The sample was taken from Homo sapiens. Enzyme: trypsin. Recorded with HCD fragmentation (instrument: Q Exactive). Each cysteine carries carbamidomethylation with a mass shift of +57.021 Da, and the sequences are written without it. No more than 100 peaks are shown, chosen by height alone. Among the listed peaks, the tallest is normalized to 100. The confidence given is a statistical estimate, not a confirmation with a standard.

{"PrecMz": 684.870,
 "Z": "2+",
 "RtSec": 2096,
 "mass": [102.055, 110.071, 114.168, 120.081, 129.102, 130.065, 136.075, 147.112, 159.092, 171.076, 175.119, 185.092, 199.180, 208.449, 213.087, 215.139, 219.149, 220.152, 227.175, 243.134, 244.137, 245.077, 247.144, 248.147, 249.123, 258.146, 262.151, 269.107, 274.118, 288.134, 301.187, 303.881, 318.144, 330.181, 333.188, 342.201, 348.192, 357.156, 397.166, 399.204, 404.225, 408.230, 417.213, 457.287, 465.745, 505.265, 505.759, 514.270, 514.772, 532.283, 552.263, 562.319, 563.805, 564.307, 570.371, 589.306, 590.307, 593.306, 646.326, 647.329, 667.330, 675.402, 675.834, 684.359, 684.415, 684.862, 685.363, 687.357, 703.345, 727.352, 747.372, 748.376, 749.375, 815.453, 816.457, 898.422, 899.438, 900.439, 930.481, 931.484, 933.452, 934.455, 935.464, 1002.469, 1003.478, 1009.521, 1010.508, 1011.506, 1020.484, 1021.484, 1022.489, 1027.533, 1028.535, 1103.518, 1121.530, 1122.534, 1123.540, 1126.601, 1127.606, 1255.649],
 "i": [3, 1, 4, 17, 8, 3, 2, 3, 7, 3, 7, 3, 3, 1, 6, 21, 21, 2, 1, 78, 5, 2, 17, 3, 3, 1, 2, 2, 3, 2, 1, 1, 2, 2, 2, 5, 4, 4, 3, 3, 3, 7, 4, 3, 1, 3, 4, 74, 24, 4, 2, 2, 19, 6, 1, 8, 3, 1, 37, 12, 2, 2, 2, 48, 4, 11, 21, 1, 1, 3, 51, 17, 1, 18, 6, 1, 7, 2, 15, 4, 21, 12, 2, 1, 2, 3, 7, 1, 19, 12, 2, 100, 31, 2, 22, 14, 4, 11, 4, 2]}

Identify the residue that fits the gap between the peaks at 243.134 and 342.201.
Difference 99.067, in line with valine (V) (residue mass 99.068).

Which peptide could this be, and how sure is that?
  LEVPDMNIRGPK - firm, 99%

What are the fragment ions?
102.055 Imm-E
129.102 y1-H2O
147.112 y1
185.092 int(PD-CO)
213.087 int(PD)
215.139 a2
243.134 b2
244.137 b2 iso1
301.187 y3
342.201 b3
408.230 y7²⁺
457.287 y4
465.745 y8²⁺
505.265 y9-H2O²⁺
505.759 y9-NH3²⁺
514.270 y9²⁺
514.772 y9²⁺ iso1
563.805 y10²⁺
564.307 y10²⁺ iso1
570.371 y5
727.352 int(PDMNIR)
815.453 y7
816.457 y7 iso1
930.481 y8
931.484 y8 iso1
1009.521 y9-H2O
1010.508 y9-NH3
1011.506 y9-NH3 iso1
1027.533 y9
1028.535 y9 iso1
1126.601 y10
1127.606 y10 iso1
1255.649 y11
Apparently also in the isolation window: VFTSWTGGGAAASR/2 at m/z 684.34, with y1 175.119, b2 247.144, y2 262.151, y3 333.188, b3 348.192, y4 404.225, y6 532.283, y7 589.306, y8 646.326, y9 747.372, y10 933.452, y11 1020.484, y12 1121.530